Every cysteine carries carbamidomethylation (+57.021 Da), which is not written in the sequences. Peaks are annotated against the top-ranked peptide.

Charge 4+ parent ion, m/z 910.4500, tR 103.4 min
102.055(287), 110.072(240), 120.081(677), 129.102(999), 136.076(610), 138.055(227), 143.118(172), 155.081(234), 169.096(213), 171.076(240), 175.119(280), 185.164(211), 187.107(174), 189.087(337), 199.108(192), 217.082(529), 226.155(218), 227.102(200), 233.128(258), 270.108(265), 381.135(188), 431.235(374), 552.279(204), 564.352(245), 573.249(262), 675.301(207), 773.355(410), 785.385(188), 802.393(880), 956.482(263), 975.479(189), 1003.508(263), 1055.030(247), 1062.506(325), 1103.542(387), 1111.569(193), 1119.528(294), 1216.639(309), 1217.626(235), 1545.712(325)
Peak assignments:
175.12 y1
431.24 y4
675.30 y6
975.48 y9
1545.71 y15
773.36 y15 2+
1055.03 y21 2+
1111.57 y22 2+
217.08 b2
785.39 y7-H2O
189.09 a2
102.06 E immonium
Suggested sequence: SEEGTEPEAM(ox)LQVLGPKPALPAGTEDTAKEDAANR
Confidence: about even, 60%
Precursor neutral mass: 3637.771 Da

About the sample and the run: Sample source (organism): Homo sapiens. Experimental condition: material: peripheral blood mononuclear cells; treatment: inflammatory stimulation plus dexamethasone; extract: cytoplasmic proteins. Fragmentation | HCD.